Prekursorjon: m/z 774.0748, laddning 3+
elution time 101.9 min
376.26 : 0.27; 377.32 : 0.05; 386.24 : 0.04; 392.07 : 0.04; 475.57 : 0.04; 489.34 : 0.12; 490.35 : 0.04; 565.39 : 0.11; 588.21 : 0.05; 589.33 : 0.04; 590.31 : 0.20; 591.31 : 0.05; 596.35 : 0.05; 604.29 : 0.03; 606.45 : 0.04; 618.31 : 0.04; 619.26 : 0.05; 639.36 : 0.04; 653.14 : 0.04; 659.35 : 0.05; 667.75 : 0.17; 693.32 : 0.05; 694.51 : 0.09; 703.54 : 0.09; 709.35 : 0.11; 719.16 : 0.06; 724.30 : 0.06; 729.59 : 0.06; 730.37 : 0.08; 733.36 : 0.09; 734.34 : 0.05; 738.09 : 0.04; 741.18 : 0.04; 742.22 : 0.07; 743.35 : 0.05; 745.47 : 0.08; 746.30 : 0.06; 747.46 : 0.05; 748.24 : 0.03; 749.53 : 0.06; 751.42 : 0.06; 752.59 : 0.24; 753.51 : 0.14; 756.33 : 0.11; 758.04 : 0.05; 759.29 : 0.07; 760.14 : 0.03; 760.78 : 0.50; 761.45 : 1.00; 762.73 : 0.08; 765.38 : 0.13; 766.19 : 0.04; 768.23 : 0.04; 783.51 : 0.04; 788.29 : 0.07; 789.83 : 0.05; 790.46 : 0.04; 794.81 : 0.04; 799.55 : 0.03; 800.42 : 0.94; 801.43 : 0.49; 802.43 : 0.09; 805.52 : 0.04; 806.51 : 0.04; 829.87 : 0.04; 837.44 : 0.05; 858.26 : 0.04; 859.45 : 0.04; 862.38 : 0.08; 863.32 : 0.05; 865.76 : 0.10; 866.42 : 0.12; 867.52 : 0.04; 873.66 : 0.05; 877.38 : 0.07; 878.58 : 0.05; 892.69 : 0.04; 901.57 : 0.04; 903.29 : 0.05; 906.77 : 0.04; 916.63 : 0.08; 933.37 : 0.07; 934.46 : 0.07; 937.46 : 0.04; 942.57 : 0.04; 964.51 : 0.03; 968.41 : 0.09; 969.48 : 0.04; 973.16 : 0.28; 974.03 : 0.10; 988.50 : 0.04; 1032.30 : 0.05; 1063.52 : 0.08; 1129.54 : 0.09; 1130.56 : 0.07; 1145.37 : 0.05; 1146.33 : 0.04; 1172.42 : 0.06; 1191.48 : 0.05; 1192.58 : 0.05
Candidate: DYIPVEGELLFQPGEAWK[TMT6plex]
Estimated confidence: likely, 75%
Precursor neutral mass: 2319.203 Da
Marked peaks: 376.26 -> y1; 377.32 -> y1 iso1; 489.34 -> b4; 490.35 -> b4 iso1; 565.39 -> b10²⁺; 588.21 -> b5; 709.35 -> y10²⁺; 756.33 -> b7-H2O; 973.16 -> b17²⁺; 1129.54 -> b10; 1130.56 -> b10 iso1

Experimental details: The sample material stems from Homo sapiens. The sample was digested using trypsin. The instrument was Orbitrap Fusion, and the fragmentation method was CID. The fragment scans are low resolution (about ±0.5 m/z).